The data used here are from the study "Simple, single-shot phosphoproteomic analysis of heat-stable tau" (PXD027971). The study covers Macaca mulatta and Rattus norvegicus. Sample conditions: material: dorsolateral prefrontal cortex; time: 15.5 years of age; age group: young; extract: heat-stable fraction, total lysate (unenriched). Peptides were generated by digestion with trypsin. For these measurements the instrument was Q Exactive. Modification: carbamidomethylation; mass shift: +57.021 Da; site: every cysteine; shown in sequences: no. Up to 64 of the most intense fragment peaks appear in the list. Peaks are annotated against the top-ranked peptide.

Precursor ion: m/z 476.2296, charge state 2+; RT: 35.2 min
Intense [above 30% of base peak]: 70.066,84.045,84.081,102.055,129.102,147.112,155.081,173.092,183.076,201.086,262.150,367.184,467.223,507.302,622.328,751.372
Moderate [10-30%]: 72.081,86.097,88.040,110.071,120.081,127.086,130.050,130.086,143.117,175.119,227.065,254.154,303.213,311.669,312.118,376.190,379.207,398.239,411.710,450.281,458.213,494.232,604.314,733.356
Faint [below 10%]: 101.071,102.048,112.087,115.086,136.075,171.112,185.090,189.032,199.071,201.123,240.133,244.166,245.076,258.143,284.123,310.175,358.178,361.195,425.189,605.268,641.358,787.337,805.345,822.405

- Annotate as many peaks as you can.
  147.112 y1 +K
303.213 y2 +R
450.281 y3 +F
507.302 y4 +G
254.154 y4++
622.328 y5 +D
311.669 y5++
751.372 y6 +E
376.190 y6++
822.405 y7 +A
411.710 y7++
201.086 b2 +EA
805.345 b7
129.102 y1-H2O
130.086 y1-NH3
604.314 y5-H2O
733.356 y6-H2O
367.184 y6-H2O++
183.076 b2-H2O
312.118 b3-H2O
787.337 b7-H2O
102.055 a1
173.092 a2
467.223 p-H2O++
227.065 int(ED-H2O)
245.076 int(ED)
361.195 int(GFR)
84.045 Imm-E-H2O
84.081 Imm-K-NH3
88.040 Imm-D
112.087 Imm-R-NH3
120.081 Imm-F

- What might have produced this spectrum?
  1. EAEDGFRK: 99%